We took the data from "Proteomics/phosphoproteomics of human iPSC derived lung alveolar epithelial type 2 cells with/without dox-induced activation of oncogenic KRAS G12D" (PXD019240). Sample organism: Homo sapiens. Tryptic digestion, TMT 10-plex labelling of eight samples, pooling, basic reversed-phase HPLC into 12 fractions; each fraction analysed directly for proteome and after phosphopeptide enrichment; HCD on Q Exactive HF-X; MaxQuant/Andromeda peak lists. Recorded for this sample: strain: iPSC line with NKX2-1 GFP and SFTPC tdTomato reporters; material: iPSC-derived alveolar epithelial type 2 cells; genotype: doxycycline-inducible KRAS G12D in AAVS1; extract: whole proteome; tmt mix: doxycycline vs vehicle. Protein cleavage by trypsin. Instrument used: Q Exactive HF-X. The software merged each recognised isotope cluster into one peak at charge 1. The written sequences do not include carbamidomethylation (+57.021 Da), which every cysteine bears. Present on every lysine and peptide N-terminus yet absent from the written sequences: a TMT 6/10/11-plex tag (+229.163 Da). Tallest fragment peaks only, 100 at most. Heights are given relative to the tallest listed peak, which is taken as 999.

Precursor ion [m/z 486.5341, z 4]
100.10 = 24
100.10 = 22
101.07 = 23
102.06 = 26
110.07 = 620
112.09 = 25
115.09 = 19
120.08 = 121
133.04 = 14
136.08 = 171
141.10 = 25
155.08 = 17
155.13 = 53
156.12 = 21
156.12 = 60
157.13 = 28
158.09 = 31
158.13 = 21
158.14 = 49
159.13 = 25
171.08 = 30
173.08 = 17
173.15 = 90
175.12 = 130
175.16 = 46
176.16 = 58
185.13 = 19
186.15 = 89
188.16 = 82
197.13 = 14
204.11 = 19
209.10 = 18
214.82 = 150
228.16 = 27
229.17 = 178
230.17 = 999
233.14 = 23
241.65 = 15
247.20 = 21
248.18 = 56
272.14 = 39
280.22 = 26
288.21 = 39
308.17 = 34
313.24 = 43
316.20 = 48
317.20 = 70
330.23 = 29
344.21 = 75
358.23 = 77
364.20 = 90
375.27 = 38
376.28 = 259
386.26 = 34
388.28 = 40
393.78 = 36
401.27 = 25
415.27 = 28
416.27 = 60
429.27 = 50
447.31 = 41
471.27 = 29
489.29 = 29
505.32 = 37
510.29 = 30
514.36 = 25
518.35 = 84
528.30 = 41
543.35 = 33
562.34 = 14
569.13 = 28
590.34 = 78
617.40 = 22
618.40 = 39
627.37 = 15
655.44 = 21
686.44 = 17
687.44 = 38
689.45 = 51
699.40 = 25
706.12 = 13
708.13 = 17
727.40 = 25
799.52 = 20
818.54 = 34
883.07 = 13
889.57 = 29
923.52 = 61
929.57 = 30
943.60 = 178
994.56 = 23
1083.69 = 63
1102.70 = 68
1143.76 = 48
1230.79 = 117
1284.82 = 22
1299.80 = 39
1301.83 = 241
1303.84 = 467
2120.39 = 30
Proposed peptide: ATSTHLTALHYAAK
Match confidence: 99%
Molecular formula: C82[13C]8H145N21[15N]2O24
Monoisotopic mass: 1942.1042 Da
Backbone bonds with an ion: 7 of 13
Protein match: Ankyrin repeat domain-containing protein 16 (ANKRD16, Q6P6B7)
Protein's organism: Homo sapiens
Neutral mass: 1942.107 Da
Stretches of unproven order: A1-S3, L6-T7, A8-Y11
Labelled peaks:
230.17 tag ion
110.07 immonium H
376.28 y(1)
136.08 immonium Y
364.20 b(5)^2+
518.35 y(3)
590.34 b(4)
923.52 b(7)-18
447.31 y(2)
489.29 b(3)
471.27 b(7)^2+
727.40 b(5)
699.40 a(5)
994.56 b(8)-18
562.34 a(4)